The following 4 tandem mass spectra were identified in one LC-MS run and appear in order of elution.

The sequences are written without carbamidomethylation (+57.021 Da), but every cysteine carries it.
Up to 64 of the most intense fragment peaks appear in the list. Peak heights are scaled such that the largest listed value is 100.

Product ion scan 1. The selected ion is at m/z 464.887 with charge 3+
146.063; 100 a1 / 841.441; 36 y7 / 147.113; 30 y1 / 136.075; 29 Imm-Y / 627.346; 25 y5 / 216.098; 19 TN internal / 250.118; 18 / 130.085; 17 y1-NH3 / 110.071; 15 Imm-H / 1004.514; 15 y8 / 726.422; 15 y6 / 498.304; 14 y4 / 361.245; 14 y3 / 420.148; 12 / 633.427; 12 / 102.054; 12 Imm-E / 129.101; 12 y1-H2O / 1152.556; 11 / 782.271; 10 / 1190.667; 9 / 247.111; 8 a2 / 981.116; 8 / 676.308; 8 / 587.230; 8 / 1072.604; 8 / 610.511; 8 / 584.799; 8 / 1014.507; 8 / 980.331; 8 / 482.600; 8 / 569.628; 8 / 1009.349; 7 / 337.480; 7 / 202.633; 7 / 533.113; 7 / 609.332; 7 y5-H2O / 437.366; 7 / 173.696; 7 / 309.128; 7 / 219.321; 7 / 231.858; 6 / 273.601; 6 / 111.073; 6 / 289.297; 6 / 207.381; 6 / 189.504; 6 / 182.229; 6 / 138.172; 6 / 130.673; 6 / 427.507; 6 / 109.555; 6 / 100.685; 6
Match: (ac)-MTNYDVEHTIK - 0.99
PTMs: acetylation on the N-terminus
Intensity explained: 57%
Bonds covered: 7 of 10
Protein match: Annexin A6 (ANXA6, P08133)
Order not shown by the fragments: M1-N3, T9-I10

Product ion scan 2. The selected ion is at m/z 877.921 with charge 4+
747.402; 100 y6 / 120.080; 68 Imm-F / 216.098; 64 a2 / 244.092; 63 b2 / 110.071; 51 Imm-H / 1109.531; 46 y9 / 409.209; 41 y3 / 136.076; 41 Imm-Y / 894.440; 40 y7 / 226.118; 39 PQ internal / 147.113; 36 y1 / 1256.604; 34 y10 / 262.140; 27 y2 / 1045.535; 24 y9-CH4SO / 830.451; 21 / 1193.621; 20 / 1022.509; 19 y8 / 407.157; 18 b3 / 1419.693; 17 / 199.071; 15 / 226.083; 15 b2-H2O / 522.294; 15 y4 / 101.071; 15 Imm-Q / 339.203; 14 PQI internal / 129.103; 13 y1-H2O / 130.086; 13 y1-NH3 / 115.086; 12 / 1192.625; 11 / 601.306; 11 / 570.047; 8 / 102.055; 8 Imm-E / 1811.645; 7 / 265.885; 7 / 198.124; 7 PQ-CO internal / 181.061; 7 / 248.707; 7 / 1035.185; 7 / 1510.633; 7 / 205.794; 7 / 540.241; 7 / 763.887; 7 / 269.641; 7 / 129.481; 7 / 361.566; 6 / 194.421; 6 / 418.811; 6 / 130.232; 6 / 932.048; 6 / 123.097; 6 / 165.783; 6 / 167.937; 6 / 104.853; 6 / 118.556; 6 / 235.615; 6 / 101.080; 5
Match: NEYAAQLQRFNRDQAHFYFSQM(ox)PQIFDK - 0.90
PTMs: oxidation on M22
Intensity explained: 75%
Bonds covered: 11 of 27
Protein match: Cdc42-interacting protein 4 (TRIP10, Q15642)
Order not shown by the fragments: N1-E2, A4-Y18, P23-Q24

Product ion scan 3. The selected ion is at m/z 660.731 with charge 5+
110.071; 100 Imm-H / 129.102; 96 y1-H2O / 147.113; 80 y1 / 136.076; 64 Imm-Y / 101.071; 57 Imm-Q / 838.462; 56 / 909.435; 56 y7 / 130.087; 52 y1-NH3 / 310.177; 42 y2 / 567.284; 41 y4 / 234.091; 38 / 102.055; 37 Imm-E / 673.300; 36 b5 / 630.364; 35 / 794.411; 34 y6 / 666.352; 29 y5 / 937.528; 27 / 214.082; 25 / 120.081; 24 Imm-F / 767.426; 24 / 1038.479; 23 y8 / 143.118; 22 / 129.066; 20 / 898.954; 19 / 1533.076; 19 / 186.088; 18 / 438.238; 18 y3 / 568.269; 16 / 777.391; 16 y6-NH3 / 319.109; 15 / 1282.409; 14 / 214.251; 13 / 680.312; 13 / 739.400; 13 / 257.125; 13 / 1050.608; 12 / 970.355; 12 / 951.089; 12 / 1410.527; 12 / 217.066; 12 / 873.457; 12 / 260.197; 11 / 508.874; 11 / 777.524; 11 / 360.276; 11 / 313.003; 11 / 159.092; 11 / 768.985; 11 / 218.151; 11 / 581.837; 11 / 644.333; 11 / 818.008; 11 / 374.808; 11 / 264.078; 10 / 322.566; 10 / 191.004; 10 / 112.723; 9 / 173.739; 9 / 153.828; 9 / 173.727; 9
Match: (pyro)-QREFESRLADALQELRAQHEDQVEQYK - 0.90
PTMs: cyclisation to pyroglutamate on the N-terminus
Intensity explained: 55%
Bonds covered: 9 of 26
Protein match: Prelamin-A/C (LMNA, P02545)
Order not shown by the fragments: Q1-E5, S6-H19

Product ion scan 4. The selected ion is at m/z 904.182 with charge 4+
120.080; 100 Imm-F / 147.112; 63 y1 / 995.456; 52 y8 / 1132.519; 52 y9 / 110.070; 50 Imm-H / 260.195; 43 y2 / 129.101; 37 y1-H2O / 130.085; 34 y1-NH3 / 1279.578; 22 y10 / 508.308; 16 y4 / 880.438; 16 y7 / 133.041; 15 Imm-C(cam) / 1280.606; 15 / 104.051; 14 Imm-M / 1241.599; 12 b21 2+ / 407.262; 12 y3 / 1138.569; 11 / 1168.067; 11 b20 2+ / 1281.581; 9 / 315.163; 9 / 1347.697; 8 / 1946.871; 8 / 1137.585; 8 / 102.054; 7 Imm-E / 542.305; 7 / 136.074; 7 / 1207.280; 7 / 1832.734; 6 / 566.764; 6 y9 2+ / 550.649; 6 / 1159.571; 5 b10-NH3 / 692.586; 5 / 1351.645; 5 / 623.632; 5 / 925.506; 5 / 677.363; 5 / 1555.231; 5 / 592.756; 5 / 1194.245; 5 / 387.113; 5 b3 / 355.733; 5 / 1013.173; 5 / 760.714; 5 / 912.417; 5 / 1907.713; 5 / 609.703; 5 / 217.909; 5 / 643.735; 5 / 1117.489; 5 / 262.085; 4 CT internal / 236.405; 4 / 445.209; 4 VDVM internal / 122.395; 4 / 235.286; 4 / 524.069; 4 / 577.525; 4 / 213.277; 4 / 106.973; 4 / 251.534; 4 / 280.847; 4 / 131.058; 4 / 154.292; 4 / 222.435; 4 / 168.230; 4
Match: (ac)-DDNPNLPRLVRPEVDVMCTAFHDNEETFLK - 0.90
PTMs: acetylation on the N-terminus
Intensity explained: 71%
Bonds covered: 9 of 29
Protein match: Albumin (ALB, P02768)
Order not shown by the fragments: D1-N3, P4-A20, N24-E26

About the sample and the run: Source organism: Homo sapiens. Proteolytic enzyme: trypsin. Fragmentation by HCD.